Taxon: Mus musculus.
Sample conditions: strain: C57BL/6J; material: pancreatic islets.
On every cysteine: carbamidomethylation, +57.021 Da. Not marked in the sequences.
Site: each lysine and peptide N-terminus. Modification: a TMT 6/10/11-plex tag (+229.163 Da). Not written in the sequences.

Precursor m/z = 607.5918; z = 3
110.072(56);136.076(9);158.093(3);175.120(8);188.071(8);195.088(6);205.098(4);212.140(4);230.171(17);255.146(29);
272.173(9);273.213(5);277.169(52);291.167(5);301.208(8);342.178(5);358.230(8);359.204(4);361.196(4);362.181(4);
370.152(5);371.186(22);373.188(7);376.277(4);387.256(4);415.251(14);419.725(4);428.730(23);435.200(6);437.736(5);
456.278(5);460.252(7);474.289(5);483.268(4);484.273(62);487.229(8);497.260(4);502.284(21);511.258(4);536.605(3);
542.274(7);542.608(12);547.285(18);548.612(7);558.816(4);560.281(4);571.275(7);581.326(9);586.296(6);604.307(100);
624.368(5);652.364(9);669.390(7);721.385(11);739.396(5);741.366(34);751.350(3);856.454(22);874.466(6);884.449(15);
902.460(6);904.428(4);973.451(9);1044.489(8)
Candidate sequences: {"AGGS(+79.97)PAS(+79.97)YHGSTSPR": "99%"}
Mods: phosphorylation on S4 and phosphorylation on S7
Calculated monoisotopic mass: 1819.7494 Da
Precursor error: +2.3 ppm
Protein match: Epsin-2 (Epn2, Q8CHU3)
Taxon: Mus musculus
Residues the ladder does not order: S4-S7
Interpreted peaks:
110.072(56) [Imm-H];136.076(9) [Imm-Y];158.093(3) [y1-NH3];175.120(8) [y1];188.071(8) [unknown];195.088(6) [int(HG)];205.098(4) [unknown];212.140(4) [unknown];230.171(17) [intact tag];255.146(29) [y2-NH3];
272.173(9) [y2];273.213(5) [a1];277.169(52) [unknown];291.167(5) [unknown];301.208(8) [b1];342.178(5) [y3-NH3];358.230(8) [b2];359.204(4) [y3];361.196(4) [unknown];362.181(4) [y7-H2O²⁺];
370.152(5) [unknown];371.186(22) [y7²⁺];373.188(7) [unknown];376.277(4) [unknown];387.256(4) [a3];415.251(14) [b3];419.725(4) [unknown];428.730(23) [unknown];435.200(6) [unknown];437.736(5) [unknown];
456.278(5) [unknown];460.252(7) [y4];474.289(5) [unknown];483.268(4) [unknown];484.273(62) [b4-H3PO4];487.229(8) [y9-H3PO4²⁺];497.260(4) [unknown];502.284(21) [unknown];511.258(4) [unknown];536.605(3) [unknown];
542.274(7) [unknown];542.608(12) [unknown];547.285(18) [y5];548.612(7) [unknown];558.816(4) [unknown];560.281(4) [unknown];571.275(7) [y11-H3PO4²⁺];581.326(9) [b5-H3PO4];586.296(6) [y6-H2O];604.307(100) [y6];
624.368(5) [unknown];652.364(9) [b6-H3PO4];669.390(7) [unknown];721.385(11) [unknown];739.396(5) [unknown];741.366(34) [y7];751.350(3) [unknown];856.454(22) [unknown];874.466(6) [unknown];884.449(15) [unknown];
902.460(6) [unknown];904.428(4) [y8];973.451(9) [y9-H3PO4];1044.489(8) [y10-H3PO4]